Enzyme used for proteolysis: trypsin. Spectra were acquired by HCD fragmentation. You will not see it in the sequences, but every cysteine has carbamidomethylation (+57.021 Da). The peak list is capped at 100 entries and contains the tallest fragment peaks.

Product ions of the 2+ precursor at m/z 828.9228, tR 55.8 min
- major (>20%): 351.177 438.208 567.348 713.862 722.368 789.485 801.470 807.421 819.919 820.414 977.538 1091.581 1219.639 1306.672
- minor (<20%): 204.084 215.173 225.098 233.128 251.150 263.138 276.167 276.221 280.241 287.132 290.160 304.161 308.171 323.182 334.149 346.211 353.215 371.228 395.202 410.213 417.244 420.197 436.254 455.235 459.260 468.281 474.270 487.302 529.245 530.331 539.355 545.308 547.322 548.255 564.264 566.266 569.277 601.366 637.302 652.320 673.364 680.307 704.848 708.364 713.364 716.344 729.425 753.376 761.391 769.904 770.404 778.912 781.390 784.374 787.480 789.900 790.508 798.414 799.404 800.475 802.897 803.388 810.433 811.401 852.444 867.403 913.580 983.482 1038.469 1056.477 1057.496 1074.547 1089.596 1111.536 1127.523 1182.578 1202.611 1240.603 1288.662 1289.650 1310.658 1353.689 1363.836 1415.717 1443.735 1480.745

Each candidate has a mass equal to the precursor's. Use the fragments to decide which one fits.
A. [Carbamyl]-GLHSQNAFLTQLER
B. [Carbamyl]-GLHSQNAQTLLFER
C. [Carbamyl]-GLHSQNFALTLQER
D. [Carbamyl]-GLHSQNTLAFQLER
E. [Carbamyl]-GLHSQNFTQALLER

E, namely [Carbamyl]-GLHSQNFTQALLER. Matched b and y ions: 16 for A, 13 for B, 14 for C, 16 for D and 21 for E.

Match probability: 99%
Marked peaks: 225.098 (int HS), 251.150 (int LH), 287.132 (y2-NH3), 304.161 (y2), 323.182 (a3), 351.177 (b3), 410.213 (a4), 417.244 (y3), 420.197 (b4-H2O), 438.208 (b4), 530.331 (y4), 548.255 (b5-H2O), 564.264 (b10++), 566.266 (b5), 601.366 (y5), 680.307 (b6), 713.364 (y12-H2O++), 713.862 (y12-NH3++), 722.368 (y12++), 729.425 (y6), 769.904 (y13-H2O++), 770.404 (y13-NH3++), 778.912 (y13++), 819.919 (parent-H2O++), 820.414 (parent-NH3++), 977.538 (y8), 1038.469 (b9-H2O), 1056.477 (b9), 1074.547 (y9-NH3), 1091.581 (y9), 1127.523 (b10), 1202.611 (y10-NH3), 1219.639 (y10), 1240.603 (b11), 1288.662 (y11-H2O), 1289.650 (y11-NH3), 1306.672 (y11), 1353.689 (b12), 1443.735 (y12)